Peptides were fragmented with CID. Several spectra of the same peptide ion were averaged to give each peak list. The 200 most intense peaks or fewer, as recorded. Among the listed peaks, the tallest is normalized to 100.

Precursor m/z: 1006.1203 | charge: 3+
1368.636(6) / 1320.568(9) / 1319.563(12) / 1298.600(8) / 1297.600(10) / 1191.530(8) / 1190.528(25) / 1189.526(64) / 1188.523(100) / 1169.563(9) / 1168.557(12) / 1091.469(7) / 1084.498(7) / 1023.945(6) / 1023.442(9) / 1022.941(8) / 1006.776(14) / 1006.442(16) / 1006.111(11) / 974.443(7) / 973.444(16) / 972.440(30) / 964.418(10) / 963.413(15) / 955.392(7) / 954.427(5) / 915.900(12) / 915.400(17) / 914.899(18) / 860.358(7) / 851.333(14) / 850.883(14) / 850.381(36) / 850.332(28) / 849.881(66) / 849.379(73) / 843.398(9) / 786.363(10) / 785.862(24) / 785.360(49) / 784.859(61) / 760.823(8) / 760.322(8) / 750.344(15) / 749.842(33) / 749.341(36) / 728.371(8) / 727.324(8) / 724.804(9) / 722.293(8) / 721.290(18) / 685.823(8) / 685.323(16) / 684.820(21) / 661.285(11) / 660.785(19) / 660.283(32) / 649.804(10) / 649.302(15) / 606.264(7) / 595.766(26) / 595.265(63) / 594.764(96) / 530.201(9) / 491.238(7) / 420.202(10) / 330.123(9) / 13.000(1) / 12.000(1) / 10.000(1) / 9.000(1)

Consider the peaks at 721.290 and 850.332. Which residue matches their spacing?
The difference is 129.042, which corresponds to glutamate (E), residue mass 129.043.

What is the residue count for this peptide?
Residues: 28.

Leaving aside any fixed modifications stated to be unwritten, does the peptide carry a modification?
The answer is no.

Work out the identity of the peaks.
330.123  internal-EAE
420.202  y4
491.238  y5
594.764  y11^2
595.265  y11^2 isotope
595.766  y11^2 2nd isotope
606.264  y6
660.283  y12^2
660.785  y12^2 isotope
661.285  y12^2 2nd isotope
721.290  y7
722.293  y7 isotope
724.804  y13^2
728.371  b7
760.322  y14^2
760.823  y14^2 isotope
843.398  b8
850.332  y8
851.333  y8 isotope
860.358  y16^2
954.427  b9-H2O
963.413  y9
964.418  y9 isotope
972.440  b9
973.444  b9 isotope
974.443  b9 2nd isotope
1006.111  precursor^3
1006.442  precursor^3 isotope
1006.776  precursor^3 2nd isotope
1022.941  y19^2
1023.442  y19^2 isotope
1023.945  y19^2 2nd isotope
1091.469  y10
1168.557  b11
1169.563  b11 isotope
1188.523  y11
1189.526  y11 isotope
1190.528  y11 2nd isotope
1191.530  y11 3rd isotope
1297.600  b12
1298.600  b12 isotope
1319.563  y12
1320.568  y12 isotope
1368.636  b13

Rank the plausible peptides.
LGLSIDEDEPVEAEAEMPQLEDDAGESK
Estimated probability: 99%

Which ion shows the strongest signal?
m/z 1188.523 is assigned as y11, that is, the last 11 residues (PQLEDDAGESK), charge 1+.

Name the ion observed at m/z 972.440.
The signal at m/z 972.440 is annotated b9: the first 9 residues (LGLSIDEDE), charge 1+.